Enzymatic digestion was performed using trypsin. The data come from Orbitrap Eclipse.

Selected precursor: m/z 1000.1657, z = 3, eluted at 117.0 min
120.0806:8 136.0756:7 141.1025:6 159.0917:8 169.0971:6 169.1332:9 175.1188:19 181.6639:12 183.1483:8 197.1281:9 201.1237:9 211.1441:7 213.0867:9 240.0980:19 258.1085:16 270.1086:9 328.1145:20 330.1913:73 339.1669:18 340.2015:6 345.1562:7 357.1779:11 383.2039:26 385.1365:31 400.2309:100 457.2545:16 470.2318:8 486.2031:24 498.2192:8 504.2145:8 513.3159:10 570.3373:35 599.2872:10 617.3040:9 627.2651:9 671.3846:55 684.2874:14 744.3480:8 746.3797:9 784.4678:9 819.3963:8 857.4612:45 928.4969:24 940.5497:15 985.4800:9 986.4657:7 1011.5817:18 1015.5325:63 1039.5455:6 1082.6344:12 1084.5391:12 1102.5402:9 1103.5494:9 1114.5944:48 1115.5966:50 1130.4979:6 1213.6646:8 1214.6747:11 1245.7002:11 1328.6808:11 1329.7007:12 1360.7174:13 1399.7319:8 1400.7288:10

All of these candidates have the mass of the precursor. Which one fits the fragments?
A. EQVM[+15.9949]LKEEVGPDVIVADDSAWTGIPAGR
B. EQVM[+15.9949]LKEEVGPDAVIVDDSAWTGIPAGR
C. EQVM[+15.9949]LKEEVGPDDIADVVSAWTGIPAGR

C, that is, EQVM[+15.9949]LKEEVGPDDIADVVSAWTGIPAGR.

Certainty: almost certain, 99%
Annotated peaks: 141.1025 internal PA-CO; 159.0917 imm(W); 169.0971 internal PA; 175.1188 y1; 183.1483 internal IP-CO; 211.1441 internal IP; 213.0867 internal PD; 240.0980 b2-H2O; 258.1085 b2; 270.1086 internal GPD; 328.1145 internal PDD; 339.1669 b3-H2O; 345.1562 internal SAW; 357.1779 b3; 383.2039 y4-NH3; 385.1365 internal GPDD; 400.2309 y4; 486.2031 b4-H2O; 504.2145 b4; 513.3159 y5; 570.3373 y6; 599.2872 b5-H2O; 617.3040 b5; 627.2651 internal PDDIAD; 671.3846 y7; 857.4612 y8; 928.4969 y9; 985.4800 b8-H2O; 986.4657 b8-NH3; 1015.5325 y10; 1084.5391 b9-H2O; 1102.5402 b9; 1103.5494 b9 iso1; 1114.5944 y11; 1115.5966 y11 iso1; 1213.6646 y12; 1214.6747 y12 iso1; 1328.6808 y13; 1399.7319 y14; 1400.7288 y14 iso1